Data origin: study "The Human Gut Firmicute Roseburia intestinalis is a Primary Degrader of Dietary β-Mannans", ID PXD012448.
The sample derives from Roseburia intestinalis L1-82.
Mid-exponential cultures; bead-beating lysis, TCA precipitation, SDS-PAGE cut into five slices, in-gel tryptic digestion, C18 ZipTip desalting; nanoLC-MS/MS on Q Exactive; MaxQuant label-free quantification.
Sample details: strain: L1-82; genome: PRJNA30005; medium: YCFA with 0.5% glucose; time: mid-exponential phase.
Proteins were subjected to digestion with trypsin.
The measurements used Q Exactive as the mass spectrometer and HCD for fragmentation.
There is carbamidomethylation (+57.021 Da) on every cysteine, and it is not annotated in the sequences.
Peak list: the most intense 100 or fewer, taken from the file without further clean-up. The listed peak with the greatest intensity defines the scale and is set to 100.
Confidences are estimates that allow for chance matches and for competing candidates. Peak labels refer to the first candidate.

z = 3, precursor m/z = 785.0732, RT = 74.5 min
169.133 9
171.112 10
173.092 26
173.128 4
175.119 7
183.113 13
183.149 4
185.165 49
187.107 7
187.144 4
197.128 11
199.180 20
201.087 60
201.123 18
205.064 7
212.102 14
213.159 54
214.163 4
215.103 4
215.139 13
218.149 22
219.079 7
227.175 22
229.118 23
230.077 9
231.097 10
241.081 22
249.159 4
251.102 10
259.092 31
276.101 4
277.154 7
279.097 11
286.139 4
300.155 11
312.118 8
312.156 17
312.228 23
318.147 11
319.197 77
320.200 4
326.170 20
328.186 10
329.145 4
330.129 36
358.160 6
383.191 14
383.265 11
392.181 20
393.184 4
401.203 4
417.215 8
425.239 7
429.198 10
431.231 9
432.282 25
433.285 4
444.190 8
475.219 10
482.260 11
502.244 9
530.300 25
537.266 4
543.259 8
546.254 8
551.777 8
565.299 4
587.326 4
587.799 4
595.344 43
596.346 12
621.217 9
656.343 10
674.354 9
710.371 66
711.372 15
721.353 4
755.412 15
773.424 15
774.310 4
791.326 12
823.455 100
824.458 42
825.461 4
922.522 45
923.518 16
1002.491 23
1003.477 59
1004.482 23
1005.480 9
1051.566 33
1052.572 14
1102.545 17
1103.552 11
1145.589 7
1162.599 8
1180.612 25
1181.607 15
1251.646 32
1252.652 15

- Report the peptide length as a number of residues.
  A total of 22 residues.

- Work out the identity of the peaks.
  823.455: y7
319.197: y3
710.371: y6
201.087: int. AE
1003.477: b10
213.159: b2
185.165: a2
922.522: y8
595.344: y5
824.458: y7 13C
330.129: int. VN(deam)D
1051.566: y9
1251.646: y11
259.092: int. EE
173.092: int. TA
432.282: y4
530.300: b5
1180.612: y10
312.228: b3
229.118: int. EV
1004.482: b10 13C
241.081: int. EE-H2O
218.149: y2
392.181: int. IDY
201.123: y2-NH3
1102.545: b11
923.518: y8 13C
711.372: y6 13C
1181.607: y10 13C
773.424: b8
1252.652: y11 13C
755.412: b8-H2O
1052.572: y9 13C
215.139: int. LT
596.346: y5 13C
197.128: int. LT-H2O
383.265: b4
1103.552: b11 13C
318.147: int. VAM(ox)
300.155: int. VAE
279.097: int. DY
328.186: int. VID
171.112: int. VA
231.097: int. EE-CO
251.102: int. DY-CO
429.198: int. VN(deam)DV
656.343: b7-H2O
431.231: int. IVAM(ox)
674.354: b7
1005.480: b10 13C2
1162.599: y10-H2O
187.107: int. SV
219.079: int. AM(ox)
277.154: int. YL
205.064: int. M(ox)G
358.160: int. EEV
249.159: int. YL-CO
187.144: int. LT-CO
393.184: int. IDY 13C
433.285: y4 13C
587.326: b6
276.101: int. AM(ox)G
214.163: b2 13C
215.103: int. VN(deam)
286.139: int. DVA
320.200: y3 13C
825.461: y7 13C2

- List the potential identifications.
  - VIVAM(ox)GSVN(deam)DVAEEVIDYLTAK, firm, 98%